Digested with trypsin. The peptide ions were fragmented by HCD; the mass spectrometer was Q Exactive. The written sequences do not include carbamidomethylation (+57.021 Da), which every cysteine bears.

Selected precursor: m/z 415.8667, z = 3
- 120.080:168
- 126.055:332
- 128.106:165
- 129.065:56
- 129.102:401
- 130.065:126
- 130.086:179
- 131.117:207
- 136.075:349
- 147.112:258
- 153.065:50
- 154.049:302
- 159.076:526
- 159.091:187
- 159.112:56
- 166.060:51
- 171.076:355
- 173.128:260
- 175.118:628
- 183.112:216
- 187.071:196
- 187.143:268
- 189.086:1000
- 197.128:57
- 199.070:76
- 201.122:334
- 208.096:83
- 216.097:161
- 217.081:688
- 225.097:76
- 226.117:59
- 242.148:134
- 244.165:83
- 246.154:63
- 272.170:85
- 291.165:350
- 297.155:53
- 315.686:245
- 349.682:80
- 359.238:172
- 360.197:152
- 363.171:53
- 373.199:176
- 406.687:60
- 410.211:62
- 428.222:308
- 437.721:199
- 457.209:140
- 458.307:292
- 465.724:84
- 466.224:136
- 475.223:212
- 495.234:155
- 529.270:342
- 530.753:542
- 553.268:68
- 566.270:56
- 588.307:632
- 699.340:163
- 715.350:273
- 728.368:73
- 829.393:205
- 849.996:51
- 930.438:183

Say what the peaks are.
mz,ion
147.112,y1+ +K
291.165,y3+ +SG
428.222,y4+ +H
529.270,y5+ +T
715.350,y6+ +W
829.393,y7+ +N
930.438,y8+ +T
465.724,y8++
217.081,b2+ +SE
129.102,y1-H2O+
130.086,y1-NH3+
410.211,y4-H2O+
406.687,y7-NH3++
457.209,y8-NH3++
199.070,b2-H2O+
189.086,a2+
159.091,W immonium

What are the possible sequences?
SEVTNWTHSGK
Estimated confidence: near certain, 99%
Other candidates: nothing close